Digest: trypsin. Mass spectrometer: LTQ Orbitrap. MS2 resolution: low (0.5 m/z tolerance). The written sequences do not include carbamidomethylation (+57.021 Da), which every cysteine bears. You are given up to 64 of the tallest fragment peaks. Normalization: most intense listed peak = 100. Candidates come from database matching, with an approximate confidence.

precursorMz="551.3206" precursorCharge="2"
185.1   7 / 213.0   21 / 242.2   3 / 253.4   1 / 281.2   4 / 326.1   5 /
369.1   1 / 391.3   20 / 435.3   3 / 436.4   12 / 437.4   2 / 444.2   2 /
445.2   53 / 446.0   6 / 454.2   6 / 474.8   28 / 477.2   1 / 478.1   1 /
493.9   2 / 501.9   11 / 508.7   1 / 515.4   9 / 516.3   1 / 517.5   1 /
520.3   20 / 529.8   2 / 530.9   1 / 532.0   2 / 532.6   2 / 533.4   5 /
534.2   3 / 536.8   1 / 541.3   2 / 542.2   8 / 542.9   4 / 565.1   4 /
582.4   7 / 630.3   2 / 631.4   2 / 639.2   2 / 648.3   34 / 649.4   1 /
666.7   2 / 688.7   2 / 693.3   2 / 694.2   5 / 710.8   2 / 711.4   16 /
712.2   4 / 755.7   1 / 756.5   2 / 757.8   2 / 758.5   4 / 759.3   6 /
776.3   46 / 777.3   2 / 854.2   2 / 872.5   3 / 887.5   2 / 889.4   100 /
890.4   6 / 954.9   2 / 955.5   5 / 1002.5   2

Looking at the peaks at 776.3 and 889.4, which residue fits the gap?
The residue matching the gap of 113.1 is leucine or isoleucine (L/I), residue mass 113.1.

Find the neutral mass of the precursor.
1100.627 Da, obtained as 2 × (m/z − 1.00728).

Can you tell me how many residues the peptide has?
It has 9 residues.

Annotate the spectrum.
  185.1 a2
  213.0 b2
  326.1 b3
  391.3 y3
  436.4 y7-H2O^2 or b4-H2O
  445.2 y7^2
  454.2 b4
  501.9 y8^2
  520.3 y4
  542.2 parent-H2O^2
  582.4 b5
  648.3 y5
  649.4 y5 iso1
  711.4 b6
  712.2 b6 iso1
  759.3 y6-NH3
  776.3 y6
  777.3 y6 iso1
  872.5 y7-NH3
  889.4 y7
  890.4 y7 iso1
  955.5 b8
  1002.5 y8

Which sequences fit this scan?
VLLQQEPFK
P(correct): 99%

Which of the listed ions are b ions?
b2, b3, b4, b5, b6 and b8.